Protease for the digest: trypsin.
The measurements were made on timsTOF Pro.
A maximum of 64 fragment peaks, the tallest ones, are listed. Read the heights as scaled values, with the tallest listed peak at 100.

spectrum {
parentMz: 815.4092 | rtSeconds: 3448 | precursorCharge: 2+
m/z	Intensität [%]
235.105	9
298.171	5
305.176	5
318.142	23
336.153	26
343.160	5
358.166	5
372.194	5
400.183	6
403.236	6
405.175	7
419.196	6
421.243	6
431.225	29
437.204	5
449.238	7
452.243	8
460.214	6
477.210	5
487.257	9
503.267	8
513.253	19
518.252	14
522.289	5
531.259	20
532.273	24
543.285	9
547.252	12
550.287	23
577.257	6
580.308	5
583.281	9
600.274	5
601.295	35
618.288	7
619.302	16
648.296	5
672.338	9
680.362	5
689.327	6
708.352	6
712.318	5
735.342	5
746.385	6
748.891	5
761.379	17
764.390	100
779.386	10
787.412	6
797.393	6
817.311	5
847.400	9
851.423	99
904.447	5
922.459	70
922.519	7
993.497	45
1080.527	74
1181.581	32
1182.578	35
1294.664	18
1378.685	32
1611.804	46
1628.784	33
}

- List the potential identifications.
  SFTLTSAASPSQFASK
Posterior probability: 99%

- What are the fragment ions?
  764.390	y7
851.423	y8
1080.527	y11
922.459	y9
993.497	y10
1182.578	y12 13C
1181.581	y12
431.225	b4-H2O
336.153	b3
532.273	b5-H2O
318.142	b3-H2O
550.287	b5
1294.664	y13
761.379	b8-H2O
619.302	b6-H2O
779.386	b8
235.105	b2
452.243	y4
449.238	b4
618.288	internal PSQFAS
400.183	internal SPSQ
746.385	y7-H2O
708.352	b7
421.243	a4
460.214	internal PSQF
580.308	y5
305.176	y3
680.362	a7
904.447	y9-H2O
343.160	internal ASPS
522.289	a5

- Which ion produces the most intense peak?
  The ion y7 accounts for m/z 764.390: the last 7 residues (PSQFASK), charge 1+.

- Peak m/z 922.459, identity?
  mz=922.459; ion=y9; description=the last 9 residues (ASPSQFASK), charge 1+